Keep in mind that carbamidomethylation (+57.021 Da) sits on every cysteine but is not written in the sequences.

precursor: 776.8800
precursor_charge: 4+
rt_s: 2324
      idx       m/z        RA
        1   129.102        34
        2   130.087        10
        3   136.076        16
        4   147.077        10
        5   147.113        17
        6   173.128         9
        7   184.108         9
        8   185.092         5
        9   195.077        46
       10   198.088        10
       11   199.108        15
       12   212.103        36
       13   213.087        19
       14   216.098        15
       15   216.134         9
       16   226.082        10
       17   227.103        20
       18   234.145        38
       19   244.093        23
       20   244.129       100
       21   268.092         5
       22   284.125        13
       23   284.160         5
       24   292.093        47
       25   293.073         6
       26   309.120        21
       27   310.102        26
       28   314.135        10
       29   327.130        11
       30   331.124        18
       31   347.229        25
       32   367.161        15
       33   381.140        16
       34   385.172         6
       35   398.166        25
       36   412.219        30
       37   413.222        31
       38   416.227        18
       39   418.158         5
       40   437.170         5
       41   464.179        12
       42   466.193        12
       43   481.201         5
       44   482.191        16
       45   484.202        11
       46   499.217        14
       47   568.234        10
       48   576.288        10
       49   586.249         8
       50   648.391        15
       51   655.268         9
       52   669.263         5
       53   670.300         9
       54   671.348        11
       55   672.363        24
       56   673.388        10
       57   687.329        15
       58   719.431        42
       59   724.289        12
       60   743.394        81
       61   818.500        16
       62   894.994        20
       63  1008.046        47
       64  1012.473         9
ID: NPN[Deamidated]ATSSSSQDPESLQDRGEGKVATTVISK [toss-up] / N[Deamidated]PNATSSSSQDPESLQDRGEGKVATTVISK [toss-up]
From protein: Plasma protease C1 inhibitor (SERPING1, P05155)
Location: 23-52
Taxon: Homo sapiens
Precursor neutral mass: 3103.491 Da
Matched peaks for the leading candidate:
1008.046 → y19(2+)
195.077 → b2-NH3
719.431 → y7
234.145 → y2
212.103 → b2
129.102 → y1-H2O
310.102 → b3-NH3
347.229 → y3
398.166 → b4
672.363 → y19(3+)
244.093 → internal QD
309.120 → b3-H2O
227.103 → internal PE
894.994 → y17(2+)
213.087 → internal PN[Deamidated]
331.124 → internal SQD
147.113 → y1
482.191 → b5-NH3
818.500 → y8
381.140 → b4-NH3
216.098 → internal SQ
648.391 → y6
199.108 → internal PE-CO
499.217 → b5
284.125 → internal PN[Deamidated]A
327.130 → b3
568.234 → b6-H2O
130.087 → y1-NH3
198.088 → internal SQ-H2O
673.388 → y13(2+)
314.135 → internal PES
184.108 → a2
655.268 → b7-H2O
670.300 → internal PESLQD
216.134 → y2-H2O
586.249 → b6
385.172 → internal PN[Deamidated]AT
481.201 → b5-H2O
418.158 → internal SSQD
185.092 → internal PN[Deamidated]-CO

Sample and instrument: The sample was obtained from Homo sapiens. Fragmentation was carried out by HCD.